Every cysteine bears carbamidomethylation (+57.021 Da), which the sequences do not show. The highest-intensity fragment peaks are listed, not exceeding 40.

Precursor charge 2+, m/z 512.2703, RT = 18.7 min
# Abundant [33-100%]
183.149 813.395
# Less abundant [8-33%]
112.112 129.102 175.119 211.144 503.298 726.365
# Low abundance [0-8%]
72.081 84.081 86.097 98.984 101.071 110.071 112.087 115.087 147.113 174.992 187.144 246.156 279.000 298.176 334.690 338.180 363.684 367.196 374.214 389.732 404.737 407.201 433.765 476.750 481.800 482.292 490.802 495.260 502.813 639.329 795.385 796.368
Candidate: [+26.0157]-ALSSQHQAR (about even)
Precursor neutral mass: 1022.526 Da
Matched peaks: {"immonium L/I": 86.097, "immonium Q": 101.071, "immonium H": 110.071, "immonium R-NH3": 112.087, "y1+": 175.119, "a2+": 183.149, "b2+": 211.144, "y2+": 246.156, "b3+": 298.176, "y6++": 363.684, "b4-H2O+": 367.196, "y3+": 374.214, "y7++": 407.201, "b5-H2O+": 495.260, "y5+": 639.329, "y6+": 726.365, "y7-H2O+": 795.385, "y7-NH3+": 796.368, "y7+": 813.395}

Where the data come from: The specimen is from Mus musculus. Recorded for this sample: strain: C57BL/6; material: jejunum enterocytes. The enzyme used for digestion was trypsin. Precursor fragmentation: HCD.